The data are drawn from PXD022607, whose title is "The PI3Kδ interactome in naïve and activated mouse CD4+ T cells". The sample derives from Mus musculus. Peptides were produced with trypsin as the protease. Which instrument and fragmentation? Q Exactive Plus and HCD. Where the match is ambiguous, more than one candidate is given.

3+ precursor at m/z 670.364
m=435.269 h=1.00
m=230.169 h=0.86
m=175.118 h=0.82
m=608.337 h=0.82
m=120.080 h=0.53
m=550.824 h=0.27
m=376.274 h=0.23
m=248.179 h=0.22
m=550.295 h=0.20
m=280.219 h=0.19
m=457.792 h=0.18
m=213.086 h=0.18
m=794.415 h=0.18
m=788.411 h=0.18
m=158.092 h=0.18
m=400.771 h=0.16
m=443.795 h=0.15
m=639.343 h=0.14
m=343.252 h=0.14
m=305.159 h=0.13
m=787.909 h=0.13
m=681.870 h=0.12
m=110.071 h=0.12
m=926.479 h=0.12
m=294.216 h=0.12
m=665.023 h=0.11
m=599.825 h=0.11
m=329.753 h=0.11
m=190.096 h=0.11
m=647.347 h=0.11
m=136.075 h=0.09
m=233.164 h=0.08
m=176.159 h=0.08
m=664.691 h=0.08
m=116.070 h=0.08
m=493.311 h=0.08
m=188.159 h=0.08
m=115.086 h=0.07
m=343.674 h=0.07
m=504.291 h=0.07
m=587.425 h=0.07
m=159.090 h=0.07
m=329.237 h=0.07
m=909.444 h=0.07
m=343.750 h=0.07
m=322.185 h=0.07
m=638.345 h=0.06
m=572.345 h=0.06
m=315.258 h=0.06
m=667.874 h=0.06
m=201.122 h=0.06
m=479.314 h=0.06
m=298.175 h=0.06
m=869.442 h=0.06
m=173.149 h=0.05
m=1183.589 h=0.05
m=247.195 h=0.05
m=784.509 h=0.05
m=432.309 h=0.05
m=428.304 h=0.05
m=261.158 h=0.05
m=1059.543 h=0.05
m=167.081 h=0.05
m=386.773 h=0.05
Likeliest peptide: [+229.1629]-K[+229.1629]VNNADDFPN[+0.9840]LFR (high, 99%)
Modified residues: a TMT 6/10/11-plex tag on the N-terminus, a TMT 6/10/11-plex tag on K1 and deamidation on N10; Formula: C85[13C]8H143N21[15N]2O26; Share of listed intensity explained: 69%; Observed mass: 2008.070 Da
Marked peaks:
m=435.269 h=1.00 y3+
m=230.169 h=0.86 whole tag
m=175.118 h=0.82 y1+
m=608.337 h=0.82 b7++
m=120.080 h=0.53 immonium F
m=550.824 h=0.27 b6++
m=376.274 h=0.23 ?
m=248.179 h=0.22 ?
m=550.295 h=0.20 y4+
m=280.219 h=0.19 ?
m=457.792 h=0.18 b4++
m=213.086 h=0.18 int(PN[+0.9840])
m=794.415 h=0.18 y6+
m=788.411 h=0.18 b10++ M+1
m=158.092 h=0.18 y1-NH3+
m=400.771 h=0.16 b3++
m=443.795 h=0.15 ?
m=639.343 h=0.14 ?
m=343.252 h=0.14 ?
m=305.159 h=0.13 y2-NH3+
m=787.909 h=0.13 b10++
m=681.870 h=0.12 b8++
m=110.071 h=0.12 ?
m=926.479 h=0.12 ?
m=294.216 h=0.12 b1++
m=665.023 h=0.11 prec-NH3+++ M+1
m=599.825 h=0.11 b7-NH3++
m=329.753 h=0.11 ?
m=190.096 h=0.11 ?
m=647.347 h=0.11 y5+
m=136.075 h=0.09 ?
m=233.164 h=0.08 int(LF-CO)
m=176.159 h=0.08 ?
m=664.691 h=0.08 prec-NH3+++
m=116.070 h=0.08 ?
m=493.311 h=0.08 b5++
m=188.159 h=0.08 ?
m=115.086 h=0.07 ?
m=343.674 h=0.07 ?
m=504.291 h=0.07 ?
m=587.425 h=0.07 b1+
m=159.090 h=0.07 ?
m=329.237 h=0.07 ?
m=909.444 h=0.07 y7+
m=343.750 h=0.07 b2++
m=322.185 h=0.07 y2+
m=638.345 h=0.06 ?
m=572.345 h=0.06 ?
m=315.258 h=0.06 ?
m=667.874 h=0.06 ?
m=201.122 h=0.06 ?
m=479.314 h=0.06 ?
m=298.175 h=0.06 ?
m=869.442 h=0.06 ?
m=173.149 h=0.05 ?
m=1183.589 h=0.05 ?
m=247.195 h=0.05 ?
m=784.509 h=0.05 ?
m=432.309 h=0.05 ?
m=428.304 h=0.05 ?
m=261.158 h=0.05 int(LF)
m=1059.543 h=0.05 ?
m=167.081 h=0.05 ?
m=386.773 h=0.05 ?